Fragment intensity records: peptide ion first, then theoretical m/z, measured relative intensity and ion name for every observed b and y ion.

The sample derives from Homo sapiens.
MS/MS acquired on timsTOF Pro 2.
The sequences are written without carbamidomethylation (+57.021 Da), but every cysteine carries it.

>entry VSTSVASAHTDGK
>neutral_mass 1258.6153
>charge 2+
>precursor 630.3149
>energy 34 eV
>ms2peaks
  375.187:551 = b4
  420.209:982 = y4
  557.268:810 = y5
  628.305:999 = y6
  715.337:723 = y7
  786.374:870 = y8
  885.442:594 = y9
  972.474:508 = y10
  1073.522:586 = y11
  1160.554:482 = y12
END

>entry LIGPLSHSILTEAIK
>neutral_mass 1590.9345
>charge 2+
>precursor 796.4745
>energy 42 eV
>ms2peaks
  284.197:691 = b3
  381.250:513 = b4
  460.277:424 = y4
  561.324:999 = y5
  581.366:415 = b6
  674.408:566 = y6
  718.425:303 = b7
  787.492:343 = y7
  805.457:317 = b8
  874.524:268 = y8
  918.541:348 = b9
  1011.583:174 = y9
  1031.625:308 = b10
  1098.615:317 = y10
  1261.715:196 = b12
  1365.774:49 = y13
  1445.836:125 = b14
END

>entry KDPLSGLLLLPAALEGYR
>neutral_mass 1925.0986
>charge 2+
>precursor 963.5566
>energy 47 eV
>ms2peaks
  454.266:855 = b4
  708.367:960 = y6
  711.404:999 = b7
  779.405:577 = y7
  876.457:855 = y8
  1102.625:192 = y10
END